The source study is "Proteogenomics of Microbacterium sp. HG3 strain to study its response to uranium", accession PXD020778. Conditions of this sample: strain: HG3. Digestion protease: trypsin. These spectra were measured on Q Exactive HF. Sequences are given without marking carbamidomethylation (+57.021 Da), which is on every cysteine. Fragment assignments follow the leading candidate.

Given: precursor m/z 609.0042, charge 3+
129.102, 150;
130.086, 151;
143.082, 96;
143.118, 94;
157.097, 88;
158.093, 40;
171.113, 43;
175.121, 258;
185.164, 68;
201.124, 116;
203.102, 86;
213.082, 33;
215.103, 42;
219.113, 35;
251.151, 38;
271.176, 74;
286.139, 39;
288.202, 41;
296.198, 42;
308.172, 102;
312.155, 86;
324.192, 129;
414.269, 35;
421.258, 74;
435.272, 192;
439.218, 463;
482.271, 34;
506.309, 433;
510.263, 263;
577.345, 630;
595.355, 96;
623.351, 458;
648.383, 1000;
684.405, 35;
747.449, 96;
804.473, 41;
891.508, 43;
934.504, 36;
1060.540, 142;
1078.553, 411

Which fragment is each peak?
y1+ +R	175.121
y2+ +L	288.202
y3+ +F	435.272
y4+ +A	506.309
y5+ +A	577.345
y6+ +A	648.383
y7+ +V	747.449
y8+ +G	804.473
y9+ +S	891.508
b2+ +TT	203.102
b5+ +GLH	510.263
b6+ +I	623.351
b9+ +PVD	934.504
b11+ +SG	1078.553
y1-NH3+	158.093
y2-NH3+	271.176
b11-H2O+	1060.540
a5+	482.271
a6+	595.355
internal-GV-CO	129.102
internal-AA	143.082
internal-GL-CO	143.118
internal-GV	157.097
internal-GL	171.113
internal-VD	215.103
internal-AF	219.113
internal-LH	251.151
internal-GLH	308.172
internal-PVD	312.155
internal-GLHI	421.258

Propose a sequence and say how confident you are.
1. TTGLHIPVDSGVAAAFLR: 99%

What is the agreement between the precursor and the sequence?
The m/z should be 609.0037 in theory, so the error is +0.8 ppm.